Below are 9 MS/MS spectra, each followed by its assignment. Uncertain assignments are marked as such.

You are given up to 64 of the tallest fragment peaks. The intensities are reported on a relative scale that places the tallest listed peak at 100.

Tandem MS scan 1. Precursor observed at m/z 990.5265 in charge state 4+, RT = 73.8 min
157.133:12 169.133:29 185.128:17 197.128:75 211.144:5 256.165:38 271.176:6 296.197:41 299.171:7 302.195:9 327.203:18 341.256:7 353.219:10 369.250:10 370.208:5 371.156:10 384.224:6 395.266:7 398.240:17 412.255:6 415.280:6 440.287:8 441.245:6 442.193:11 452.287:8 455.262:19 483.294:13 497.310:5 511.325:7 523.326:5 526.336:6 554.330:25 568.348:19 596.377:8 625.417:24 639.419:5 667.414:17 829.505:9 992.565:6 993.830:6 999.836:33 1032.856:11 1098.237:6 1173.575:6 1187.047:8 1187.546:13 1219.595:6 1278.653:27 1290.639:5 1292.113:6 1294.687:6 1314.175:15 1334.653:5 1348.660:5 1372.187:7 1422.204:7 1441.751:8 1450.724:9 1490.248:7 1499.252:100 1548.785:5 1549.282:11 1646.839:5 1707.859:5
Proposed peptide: AIAIAAGVPVVPGTDAPITSLHEAHEFSNTYGFPIIFK[+8.0142], high, 99%
Ions assigned:
- y2, 302.20
- y3, 415.28
- y5, 625.42
- y7, 829.51
- y8, 992.57
- y11, 1294.69
- y12, 1441.75
- y14, 1707.86
- y20 2+, 1173.58
- y22 2+, 1278.65
- y23 2+, 1314.18
- y25 2+, 1422.20
- y26 2+, 1450.72
- y27 2+, 1499.25
- y27 3+, 999.84
- y28 2+, 1548.79
- y28 3+, 1032.86
- y30 2+, 1646.84
- y30 3+, 1098.24
- b2, 185.13
- b3, 256.17
- b4, 369.25
- b5, 440.29
- b6, 511.33
- b7, 568.35
- b8, 667.41
- y27-H2O 2+, 1490.25
- a2, 157.13
- a4, 341.26
- a8, 639.42
- internal-VP-CO, 169.13
- internal-VP, 197.13
- internal-PI, 211.14
- internal-VPV, 296.20
- internal-AAGV, 299.17
- internal-AIAA, 327.20
- internal-GVPV, 353.22
- internal-PGTD, 371.16
- internal-VPVV, 395.27
- internal-PGTDA, 442.19
- y28 2+ iso1, 1549.28

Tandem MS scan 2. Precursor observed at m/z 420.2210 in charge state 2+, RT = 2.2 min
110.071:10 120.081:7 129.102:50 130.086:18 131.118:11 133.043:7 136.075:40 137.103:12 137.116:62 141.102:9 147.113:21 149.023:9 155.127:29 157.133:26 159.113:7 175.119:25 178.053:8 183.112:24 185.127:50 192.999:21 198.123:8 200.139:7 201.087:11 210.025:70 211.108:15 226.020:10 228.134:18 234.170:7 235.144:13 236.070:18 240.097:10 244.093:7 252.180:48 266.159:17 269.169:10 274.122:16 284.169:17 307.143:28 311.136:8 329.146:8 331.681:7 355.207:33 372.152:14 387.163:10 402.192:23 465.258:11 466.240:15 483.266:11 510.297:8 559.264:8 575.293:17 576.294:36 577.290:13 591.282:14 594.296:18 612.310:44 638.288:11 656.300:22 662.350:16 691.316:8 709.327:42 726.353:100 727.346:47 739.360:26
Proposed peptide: LNEQAEK[+8.0142], high, 99%
Ions assigned:
- y1, 155.13
- y2, 284.17
- y3, 355.21
- y4, 483.27
- y5, 612.31
- y6, 726.35
- b2, 228.13
- y1-H2O, 137.12
- y2-H2O, 266.16
- y4-H2O, 465.26
- y4-NH3, 466.24
- y5-H2O, 594.30
- y6-NH3, 709.33
- b2-NH3, 211.11
- a2, 200.14
- internal-EQA-H2O, 311.14
- internal-EQA, 329.15
- internal-NEQ, 372.15

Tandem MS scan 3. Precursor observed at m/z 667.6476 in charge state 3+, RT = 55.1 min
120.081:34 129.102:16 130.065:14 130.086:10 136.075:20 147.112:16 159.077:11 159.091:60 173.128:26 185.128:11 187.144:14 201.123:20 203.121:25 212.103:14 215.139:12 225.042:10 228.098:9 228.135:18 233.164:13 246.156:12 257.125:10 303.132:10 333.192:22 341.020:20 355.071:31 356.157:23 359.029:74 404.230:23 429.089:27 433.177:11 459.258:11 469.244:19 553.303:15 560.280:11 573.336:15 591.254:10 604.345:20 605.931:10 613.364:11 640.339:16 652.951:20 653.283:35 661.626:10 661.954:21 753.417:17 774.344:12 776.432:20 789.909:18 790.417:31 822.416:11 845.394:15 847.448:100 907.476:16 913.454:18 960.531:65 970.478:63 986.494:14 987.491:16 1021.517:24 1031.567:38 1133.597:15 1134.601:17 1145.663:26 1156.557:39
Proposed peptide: MVSDINNAWGC[+57.0215]LEQVEK[+8.0142], fairly high, 90%
Ions assigned:
- y5, 640.34
- y6, 753.42
- y7, 913.45
- y8, 970.48
- y9, 1156.56
- b4, 433.18
- b7, 774.34
- b8, 845.39
- a2, 203.12
- imm. W, 159.09

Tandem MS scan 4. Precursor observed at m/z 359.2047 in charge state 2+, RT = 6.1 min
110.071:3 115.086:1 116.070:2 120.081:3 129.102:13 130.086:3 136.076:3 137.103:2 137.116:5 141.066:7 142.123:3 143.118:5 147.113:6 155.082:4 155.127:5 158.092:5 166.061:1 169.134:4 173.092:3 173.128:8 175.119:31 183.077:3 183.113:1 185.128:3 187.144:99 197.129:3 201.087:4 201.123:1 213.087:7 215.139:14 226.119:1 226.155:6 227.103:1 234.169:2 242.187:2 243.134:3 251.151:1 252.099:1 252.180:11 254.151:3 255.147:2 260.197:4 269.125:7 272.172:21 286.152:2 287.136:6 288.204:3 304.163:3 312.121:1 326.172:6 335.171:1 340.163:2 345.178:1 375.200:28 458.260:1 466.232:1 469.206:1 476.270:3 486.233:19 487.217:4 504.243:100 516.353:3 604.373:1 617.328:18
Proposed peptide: unidentified

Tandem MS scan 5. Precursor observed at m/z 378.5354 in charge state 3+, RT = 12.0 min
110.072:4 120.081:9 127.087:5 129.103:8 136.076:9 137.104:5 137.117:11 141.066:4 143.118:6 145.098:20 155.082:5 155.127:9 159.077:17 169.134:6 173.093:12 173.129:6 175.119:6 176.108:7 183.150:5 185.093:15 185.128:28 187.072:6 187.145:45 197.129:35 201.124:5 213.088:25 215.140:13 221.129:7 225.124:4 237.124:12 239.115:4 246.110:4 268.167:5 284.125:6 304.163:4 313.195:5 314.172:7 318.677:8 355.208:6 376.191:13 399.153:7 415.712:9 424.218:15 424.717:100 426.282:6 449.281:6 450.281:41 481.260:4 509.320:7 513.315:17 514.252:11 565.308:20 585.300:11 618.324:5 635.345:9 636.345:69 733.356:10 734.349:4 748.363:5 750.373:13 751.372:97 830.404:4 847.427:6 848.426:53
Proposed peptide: ATLPDADK[+8.0142]ER[+10.0083], high, 99%
Ions assigned:
- y1, 185.13
- y2, 314.17
- y3, 450.28
- y4, 565.31
- y5, 636.35
- y5 2+, 318.68
- y6, 751.37
- y6 2+, 376.19
- y7, 848.43
- y7 2+, 424.72
- y8 2+, 481.26
- b2, 173.09
- y6-H2O, 733.36
- y6-NH3, 734.35
- y7-H2O 2+, 415.71
- b2-H2O, 155.08
- b3-H2O, 268.17
- a2, 145.10
- internal-DA-CO, 159.08
- internal-PD-CO, 185.09
- internal-DA, 187.07
- internal-TL-CO, 187.15
- internal-TL-H2O, 197.13
- internal-PD, 213.09
- internal-TL, 215.14
- internal-PDA, 284.13
- internal-PDAD, 399.15

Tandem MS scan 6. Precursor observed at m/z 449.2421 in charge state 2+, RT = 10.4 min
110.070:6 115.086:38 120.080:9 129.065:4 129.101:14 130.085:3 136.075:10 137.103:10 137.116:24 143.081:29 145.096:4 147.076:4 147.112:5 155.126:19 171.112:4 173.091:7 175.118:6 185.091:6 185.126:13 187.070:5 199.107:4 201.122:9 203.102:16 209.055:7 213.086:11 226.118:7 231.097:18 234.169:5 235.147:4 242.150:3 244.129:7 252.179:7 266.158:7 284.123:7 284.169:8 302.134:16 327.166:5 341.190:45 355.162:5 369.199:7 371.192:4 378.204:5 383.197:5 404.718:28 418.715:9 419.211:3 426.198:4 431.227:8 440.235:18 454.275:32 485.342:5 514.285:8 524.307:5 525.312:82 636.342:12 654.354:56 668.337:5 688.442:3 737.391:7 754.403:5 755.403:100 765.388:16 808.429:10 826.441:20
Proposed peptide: AATEALGEK[+8.0142], high, 99%
Ions assigned:
- y1, 155.13
- y2, 284.17
- y3, 341.19
- y4, 454.28
- y5, 525.31
- y6, 654.35
- y7, 755.40
- y7 2+, 378.20
- y8, 826.44
- b2, 143.08
- b3, 244.13
- y1-H2O, 137.12
- y2-H2O, 266.16
- y6-H2O, 636.34
- y7-H2O, 737.39
- y7-H2O 2+, 369.20
- y8-H2O, 808.43
- y8-H2O 2+, 404.72
- b3-H2O, 226.12
- b4-H2O, 355.16
- b5-H2O, 426.20
- a2, 115.09
- precursor-H2O 2+, 440.24
- internal-AT-CO, 145.10
- internal-LG, 171.11
- internal-AT, 173.09
- internal-AL, 185.13
- internal-GE, 187.07
- internal-TE-CO, 203.10
- internal-TE-H2O, 213.09
- internal-TE, 231.10
- internal-ALG, 242.15
- internal-ATE-H2O, 284.12
- internal-ATE, 302.13
- internal-EALG, 371.19

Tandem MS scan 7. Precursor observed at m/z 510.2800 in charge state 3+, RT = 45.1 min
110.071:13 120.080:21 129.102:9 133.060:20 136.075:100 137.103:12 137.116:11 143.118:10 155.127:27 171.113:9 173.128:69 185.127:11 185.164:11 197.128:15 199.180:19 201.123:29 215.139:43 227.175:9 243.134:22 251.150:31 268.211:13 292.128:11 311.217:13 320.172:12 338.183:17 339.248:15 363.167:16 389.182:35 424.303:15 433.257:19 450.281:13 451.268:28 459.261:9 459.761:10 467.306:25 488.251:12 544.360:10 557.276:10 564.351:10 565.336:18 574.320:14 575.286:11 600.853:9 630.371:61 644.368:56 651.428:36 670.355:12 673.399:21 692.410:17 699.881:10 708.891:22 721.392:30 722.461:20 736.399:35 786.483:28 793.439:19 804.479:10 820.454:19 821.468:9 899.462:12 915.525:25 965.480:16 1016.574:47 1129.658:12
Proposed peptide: LHSLLGDYYQAIK[+8.0142], high, 99%
Ions assigned:
- y1, 155.13
- y2, 268.21
- y3, 339.25
- y4, 467.31
- y5, 630.37
- y6, 793.44
- y8, 965.48
- b2, 251.15
- b3, 338.18
- b4, 451.27
- b5, 564.35
- b7, 736.40
- b8, 899.46
- y1-H2O, 137.12
- y4-NH3, 450.28
- b3-H2O, 320.17
- b4-H2O, 433.26
- internal-YQA, 363.17
- imm. H, 110.07
- imm. Y, 136.08

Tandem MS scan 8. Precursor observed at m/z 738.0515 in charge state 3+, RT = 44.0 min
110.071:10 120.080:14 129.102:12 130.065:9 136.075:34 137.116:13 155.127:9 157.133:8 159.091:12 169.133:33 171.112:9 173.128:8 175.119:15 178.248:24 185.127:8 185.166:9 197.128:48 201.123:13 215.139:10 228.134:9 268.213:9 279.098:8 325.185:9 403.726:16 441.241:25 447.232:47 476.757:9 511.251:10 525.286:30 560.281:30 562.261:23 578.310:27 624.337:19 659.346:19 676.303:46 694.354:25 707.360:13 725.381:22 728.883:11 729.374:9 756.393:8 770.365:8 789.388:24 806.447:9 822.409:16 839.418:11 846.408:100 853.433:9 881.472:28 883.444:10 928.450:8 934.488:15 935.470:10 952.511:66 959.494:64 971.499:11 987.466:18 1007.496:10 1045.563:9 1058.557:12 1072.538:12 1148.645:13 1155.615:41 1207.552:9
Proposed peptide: [+57.0215]-IMDQAITVGAPVIGLNDSGGAR, medium, 75% / IM[+57.0215]DQAITVGAPVIGLNDSGGAR, very low, 5% / other, very low, 20%
Localization is not certain.
Ions assigned under the best match:
- y1, 175.12
- y5, 447.23
- y6, 562.26
- y7, 676.30
- y8, 789.39
- y9, 846.41
- y10, 959.49
- y11, 1058.56
- y12, 1155.62
- y12 2+, 578.31
- b1, 171.11
- internal-VGA, 228.13
- internal-VGAP, 325.19

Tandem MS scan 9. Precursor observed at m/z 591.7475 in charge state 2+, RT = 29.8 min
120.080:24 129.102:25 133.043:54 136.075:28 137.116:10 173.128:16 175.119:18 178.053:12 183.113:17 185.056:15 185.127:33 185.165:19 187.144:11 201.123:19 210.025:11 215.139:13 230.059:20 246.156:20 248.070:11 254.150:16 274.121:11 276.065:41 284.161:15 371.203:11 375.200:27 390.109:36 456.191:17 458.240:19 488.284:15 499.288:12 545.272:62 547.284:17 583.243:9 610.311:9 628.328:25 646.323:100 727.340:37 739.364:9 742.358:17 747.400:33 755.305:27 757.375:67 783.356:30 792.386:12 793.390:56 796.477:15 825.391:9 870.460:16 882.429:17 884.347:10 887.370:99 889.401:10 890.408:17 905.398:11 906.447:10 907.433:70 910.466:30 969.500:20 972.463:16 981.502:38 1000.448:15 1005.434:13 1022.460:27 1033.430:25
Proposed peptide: C[+57.0215]DNFTSSWR[+10.0083], high, 99%
Ions assigned:
- y1, 185.13
- y3, 458.24
- y4, 545.27
- y5, 646.32
- y6, 793.39
- y7, 907.43
- y8, 1022.46
- b2, 276.07
- b3, 390.11
- y7-NH3, 890.41
- y8-NH3, 1005.43
- a1, 133.04
- a2, 248.07
- imm. F, 120.08

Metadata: Sample species: Homo sapiens. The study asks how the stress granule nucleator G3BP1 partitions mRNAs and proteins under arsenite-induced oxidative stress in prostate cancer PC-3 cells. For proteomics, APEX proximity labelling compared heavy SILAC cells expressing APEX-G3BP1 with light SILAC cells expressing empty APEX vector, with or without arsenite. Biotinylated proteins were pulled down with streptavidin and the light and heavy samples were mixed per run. The proteins underwent trypsin digestion. Mass spectrometer Orbitrap Fusion Lumos, fragmentation HCD.